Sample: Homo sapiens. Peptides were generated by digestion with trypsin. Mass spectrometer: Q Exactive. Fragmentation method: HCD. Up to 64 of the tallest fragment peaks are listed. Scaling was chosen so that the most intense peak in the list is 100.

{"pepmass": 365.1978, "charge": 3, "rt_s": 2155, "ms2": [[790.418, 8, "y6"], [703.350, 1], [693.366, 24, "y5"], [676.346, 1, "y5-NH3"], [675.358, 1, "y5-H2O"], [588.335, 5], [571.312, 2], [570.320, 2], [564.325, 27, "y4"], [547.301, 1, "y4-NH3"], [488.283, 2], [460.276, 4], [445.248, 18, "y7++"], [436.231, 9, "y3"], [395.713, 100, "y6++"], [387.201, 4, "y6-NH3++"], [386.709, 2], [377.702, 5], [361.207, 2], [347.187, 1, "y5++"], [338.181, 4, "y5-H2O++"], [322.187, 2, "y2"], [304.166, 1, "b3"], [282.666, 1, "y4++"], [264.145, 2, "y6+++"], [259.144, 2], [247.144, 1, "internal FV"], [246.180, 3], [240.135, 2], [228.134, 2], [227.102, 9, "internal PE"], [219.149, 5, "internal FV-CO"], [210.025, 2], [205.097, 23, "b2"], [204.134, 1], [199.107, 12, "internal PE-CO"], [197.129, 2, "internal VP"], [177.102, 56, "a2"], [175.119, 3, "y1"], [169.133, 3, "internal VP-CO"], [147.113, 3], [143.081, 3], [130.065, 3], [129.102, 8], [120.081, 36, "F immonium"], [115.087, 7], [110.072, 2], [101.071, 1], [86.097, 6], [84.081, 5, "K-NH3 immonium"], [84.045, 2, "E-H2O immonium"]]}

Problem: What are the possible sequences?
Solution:
1) GFVPEKNFR	confident